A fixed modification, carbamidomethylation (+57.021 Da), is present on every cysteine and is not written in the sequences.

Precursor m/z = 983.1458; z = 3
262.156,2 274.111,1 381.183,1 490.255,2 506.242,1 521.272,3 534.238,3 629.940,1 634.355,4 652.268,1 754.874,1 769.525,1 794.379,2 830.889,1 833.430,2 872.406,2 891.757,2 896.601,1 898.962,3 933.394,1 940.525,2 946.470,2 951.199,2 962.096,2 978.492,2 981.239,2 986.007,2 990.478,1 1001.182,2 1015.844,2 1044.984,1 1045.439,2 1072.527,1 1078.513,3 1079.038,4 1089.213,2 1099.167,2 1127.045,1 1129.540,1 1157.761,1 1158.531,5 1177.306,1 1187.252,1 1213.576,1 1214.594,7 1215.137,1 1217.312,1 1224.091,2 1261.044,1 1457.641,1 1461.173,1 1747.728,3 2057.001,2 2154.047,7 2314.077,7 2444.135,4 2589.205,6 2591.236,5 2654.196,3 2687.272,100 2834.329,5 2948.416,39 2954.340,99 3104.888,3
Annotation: 381.183 = y3, 940.525 = y8, 2057.001 = y18, 2154.047 = y19, 2314.077 = y20, 2687.272 = y23, 2834.329 = y24, 521.272 = b4, 634.355 = b5, 794.379 = b6, 534.238 = PYLC internal
Hits:
- LFPYLCPCLNDGGENKEPLHIVHPQ (high)
Molecular formula: C132H199N35O38S2
Theoretical neutral mass: 2946.4157 Da
Intensity explained: 36%
Backbone bonds with an ion: 8 of 24
Protein match: E3 ubiquitin-protein ligase TRIM69 (Trim69, Q80X56)
Residues: 476-500
Organism: Mus musculus
Residues whose order the peaks leave open: P3-Y4, C8-E17, P18-V22, H23-Q25

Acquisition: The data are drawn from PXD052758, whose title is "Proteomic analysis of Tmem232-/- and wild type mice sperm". Taxonomy: Mus musculus. Experimental condition: material: sperm from caudal epididymis; time: 8 weeks old; multiplexed genotypes: Tmem232 knockout and wild type. The digestion used trypsin. Data acquired on timsTOF Pro. Charge deconvolution was applied to those fragments whose charge was readable.